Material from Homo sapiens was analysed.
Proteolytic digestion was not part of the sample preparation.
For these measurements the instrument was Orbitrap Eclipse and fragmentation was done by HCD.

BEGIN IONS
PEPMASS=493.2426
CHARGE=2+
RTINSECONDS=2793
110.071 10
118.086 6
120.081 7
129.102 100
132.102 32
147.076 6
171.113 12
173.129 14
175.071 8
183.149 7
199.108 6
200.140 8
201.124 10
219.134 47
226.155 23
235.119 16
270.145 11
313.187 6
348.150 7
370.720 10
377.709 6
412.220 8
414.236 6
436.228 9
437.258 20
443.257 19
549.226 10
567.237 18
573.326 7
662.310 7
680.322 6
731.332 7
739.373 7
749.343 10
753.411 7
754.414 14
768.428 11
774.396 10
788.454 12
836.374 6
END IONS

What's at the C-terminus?
L/I, that is, leucine or isoleucine.

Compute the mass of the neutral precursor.
Using (m/z − 1.00728) × 2, the mass is 984.471 Da.

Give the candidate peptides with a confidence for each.
HPMNSISSL, confident, 99%

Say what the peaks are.
132.102 → y(1)
219.134 → y(2)
235.119 → b(2)
567.237 → b(5)
680.322 → b(6)
201.124 → y(2)-18
348.150 → b(3)-18
549.226 → b(5)-18
662.310 → b(6)-18
749.343 → b(7)-18
836.374 → b(8)-18
110.071 → imm H
Another precursor seems to contribute: TPSKPSGLSL, charge 2, m/z 493.78; its peaks: b(2) 199.108, b(4) 414.236, y(6) 573.326, b(8) 768.428, y(8) 788.454